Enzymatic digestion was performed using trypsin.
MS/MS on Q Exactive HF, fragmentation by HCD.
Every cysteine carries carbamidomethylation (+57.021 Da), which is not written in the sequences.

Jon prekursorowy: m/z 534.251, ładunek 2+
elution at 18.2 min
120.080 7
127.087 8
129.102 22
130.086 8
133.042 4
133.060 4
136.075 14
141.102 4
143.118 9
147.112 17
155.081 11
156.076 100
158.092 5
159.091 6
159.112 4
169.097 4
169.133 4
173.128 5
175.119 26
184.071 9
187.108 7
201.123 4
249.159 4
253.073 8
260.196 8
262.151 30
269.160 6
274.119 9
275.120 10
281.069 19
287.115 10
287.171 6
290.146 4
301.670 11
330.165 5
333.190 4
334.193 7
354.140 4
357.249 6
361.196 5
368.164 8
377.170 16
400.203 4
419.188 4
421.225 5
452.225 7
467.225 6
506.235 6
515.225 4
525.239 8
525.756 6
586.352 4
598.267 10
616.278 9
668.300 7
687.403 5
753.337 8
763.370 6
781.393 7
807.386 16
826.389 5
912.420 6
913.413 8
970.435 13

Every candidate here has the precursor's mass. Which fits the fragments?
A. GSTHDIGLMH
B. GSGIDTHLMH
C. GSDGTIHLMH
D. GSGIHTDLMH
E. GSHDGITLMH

Candidate D, GSGIHTDLMH. The matched b and y ions number 6 for A, 8 for B, 6 for C, 11 for D and 6 for E.

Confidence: almost certain
Interpreted peaks:
156.076 → y1
184.071 → b3-H2O
287.115 → y2
330.165 → internal TDL
354.140 → internal HTD
368.164 → y6-H2O 2+
377.170 → y6 2+
400.203 → y3
452.225 → b5
467.225 → internal IHTD
515.225 → y4
525.239 → p-H2O 2+
598.267 → y5-H2O
616.278 → y5
668.300 → b7
753.337 → y6
763.370 → b8-H2O
781.393 → b8
912.420 → b9